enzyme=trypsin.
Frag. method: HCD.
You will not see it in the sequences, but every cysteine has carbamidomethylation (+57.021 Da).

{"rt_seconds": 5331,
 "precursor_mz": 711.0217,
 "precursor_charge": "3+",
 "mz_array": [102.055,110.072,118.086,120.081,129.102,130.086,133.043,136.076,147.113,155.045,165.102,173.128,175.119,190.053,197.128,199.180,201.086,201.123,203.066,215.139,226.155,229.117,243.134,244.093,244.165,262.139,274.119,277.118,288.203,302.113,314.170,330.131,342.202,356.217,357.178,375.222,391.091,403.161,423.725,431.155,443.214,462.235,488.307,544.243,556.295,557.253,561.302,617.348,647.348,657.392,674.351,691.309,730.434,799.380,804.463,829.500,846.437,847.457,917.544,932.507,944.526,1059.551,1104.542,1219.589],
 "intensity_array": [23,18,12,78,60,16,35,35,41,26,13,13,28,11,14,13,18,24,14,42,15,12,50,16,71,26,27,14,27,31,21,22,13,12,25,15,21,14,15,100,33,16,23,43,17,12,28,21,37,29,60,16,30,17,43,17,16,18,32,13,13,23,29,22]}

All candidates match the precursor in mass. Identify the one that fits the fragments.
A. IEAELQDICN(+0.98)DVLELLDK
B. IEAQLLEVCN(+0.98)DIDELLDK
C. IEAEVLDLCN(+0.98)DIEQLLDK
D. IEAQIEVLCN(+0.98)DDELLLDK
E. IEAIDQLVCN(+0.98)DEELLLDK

A, i.e. IEAELQDICN(+0.98)DVLELLDK. b and y ion matches: 15 for A, 7 for B, 7 for C, 7 for D and 7 for E.

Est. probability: 99%
Fragment ions:
ion	m/z
y_1	147.113
y_2	262.139
y_3	375.222
y_4	488.307
y_5	617.348
y_6	730.434
y_7	829.500
y_8	944.526
y_9	1059.551
y_10	1219.589
b_2	243.134
b_3	314.170
b_4	443.214
b_5	556.295
b_7	799.380
y_1-H2O	129.102
y_1-NH3	130.086
a_2	215.139
int EAE	330.131
int VLE	342.202
int LEL	356.217
int LQD	357.178
int CN(+0.98)D	391.091
Imm-E	102.055
Imm-C(cam)	133.043